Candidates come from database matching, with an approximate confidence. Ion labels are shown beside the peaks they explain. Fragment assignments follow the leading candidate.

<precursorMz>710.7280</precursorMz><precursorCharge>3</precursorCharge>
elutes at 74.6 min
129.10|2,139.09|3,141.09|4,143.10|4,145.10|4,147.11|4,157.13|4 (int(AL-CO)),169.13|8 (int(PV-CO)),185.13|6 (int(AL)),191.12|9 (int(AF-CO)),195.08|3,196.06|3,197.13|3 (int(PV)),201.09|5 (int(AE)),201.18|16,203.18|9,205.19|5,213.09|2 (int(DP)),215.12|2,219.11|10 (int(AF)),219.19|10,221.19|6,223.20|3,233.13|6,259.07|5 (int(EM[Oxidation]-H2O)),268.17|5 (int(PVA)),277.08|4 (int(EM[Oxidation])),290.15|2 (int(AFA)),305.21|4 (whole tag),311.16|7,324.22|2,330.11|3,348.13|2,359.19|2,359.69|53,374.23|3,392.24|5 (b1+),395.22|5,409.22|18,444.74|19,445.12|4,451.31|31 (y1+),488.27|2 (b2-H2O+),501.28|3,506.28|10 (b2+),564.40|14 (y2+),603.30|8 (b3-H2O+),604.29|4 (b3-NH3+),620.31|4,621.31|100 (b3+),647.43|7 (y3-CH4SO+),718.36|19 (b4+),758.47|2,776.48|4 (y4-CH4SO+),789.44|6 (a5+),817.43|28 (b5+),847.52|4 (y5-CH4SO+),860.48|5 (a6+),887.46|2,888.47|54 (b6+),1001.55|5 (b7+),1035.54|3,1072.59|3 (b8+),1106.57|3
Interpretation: [iTRAQ8plex]-SNDPVALAFAEM[Oxidation]LK[iTRAQ8plex]
How sure: 55%
Other candidates: [iTRAQ8plex]-SNDPVAFALAEM[Oxidation]LK[iTRAQ8plex] (confidence 45%)
Another sequence also explains some of the peaks.
Precursor neutral mass: 2129.162 Da

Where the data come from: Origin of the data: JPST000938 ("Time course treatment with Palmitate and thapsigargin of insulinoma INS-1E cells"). Biological source: Rattus rattus. Conditions of this sample: material: INS-1E insulinoma cells; strain: INS-1E. Enzymatic digestion was performed using trypsin. Fragmentation was carried out by HCD, with LTQ Orbitrap Velos as the instrument.